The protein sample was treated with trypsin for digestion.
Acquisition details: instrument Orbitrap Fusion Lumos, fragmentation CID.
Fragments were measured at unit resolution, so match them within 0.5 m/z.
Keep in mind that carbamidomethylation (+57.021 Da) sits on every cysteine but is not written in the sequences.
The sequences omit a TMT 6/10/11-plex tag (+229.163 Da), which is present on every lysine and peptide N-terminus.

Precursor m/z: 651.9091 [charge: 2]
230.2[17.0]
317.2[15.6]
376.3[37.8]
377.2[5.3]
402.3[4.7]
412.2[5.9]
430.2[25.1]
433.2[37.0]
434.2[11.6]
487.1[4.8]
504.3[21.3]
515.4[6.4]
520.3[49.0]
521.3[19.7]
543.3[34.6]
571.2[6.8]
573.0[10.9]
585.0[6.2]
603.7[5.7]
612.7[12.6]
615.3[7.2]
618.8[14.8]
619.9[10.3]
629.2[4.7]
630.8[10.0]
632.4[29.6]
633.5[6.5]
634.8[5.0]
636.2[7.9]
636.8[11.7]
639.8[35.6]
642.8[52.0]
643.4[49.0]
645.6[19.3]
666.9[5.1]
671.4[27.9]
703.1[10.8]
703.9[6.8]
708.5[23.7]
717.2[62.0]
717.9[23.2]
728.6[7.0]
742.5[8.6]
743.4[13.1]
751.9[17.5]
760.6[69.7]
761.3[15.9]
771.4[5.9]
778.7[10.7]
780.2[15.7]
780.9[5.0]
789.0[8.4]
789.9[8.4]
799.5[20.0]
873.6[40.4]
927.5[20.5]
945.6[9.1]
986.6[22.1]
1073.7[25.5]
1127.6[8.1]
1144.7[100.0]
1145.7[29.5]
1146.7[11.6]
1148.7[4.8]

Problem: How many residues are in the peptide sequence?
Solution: The peptide is 7 residues long.

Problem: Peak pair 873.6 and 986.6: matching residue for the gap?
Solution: The gap is 113.0, which matches leucine or isoleucine (L/I), residue mass 113.1.

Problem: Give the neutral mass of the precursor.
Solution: The calculation (m/z − 1.00728) × 2 returns 1301.804 Da.

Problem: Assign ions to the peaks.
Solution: 760.6 (y4+); 642.8 (precursor-H2O++); 873.6 (y5+); 376.3 (y1+); 543.3 (b3+); 632.4 (y3+); 671.4 (b4+); 430.2 (b2+); 986.6 (y6+); 504.3 (y2+); 927.5 (b6+); 799.5 (b5+); 317.2 (b1+); 743.4 (y4-NH3+); 615.3 (y3-NH3+); 633.5 (y3+ isotope); 515.4 (a3+); 771.4 (a5+); 412.2 (b2-H2O+); 377.2 (y1+ isotope); 402.3 (a2+)

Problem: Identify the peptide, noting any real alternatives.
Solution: {"SLLQQQK": "very high"}

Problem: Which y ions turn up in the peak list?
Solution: y1, y2, y3, y4, y5 and y6.

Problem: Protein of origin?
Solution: Keratin, type II cytoskeletal 8 (Krt8, Q10758), residues 124 to 130.

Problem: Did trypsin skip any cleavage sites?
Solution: Count: 0.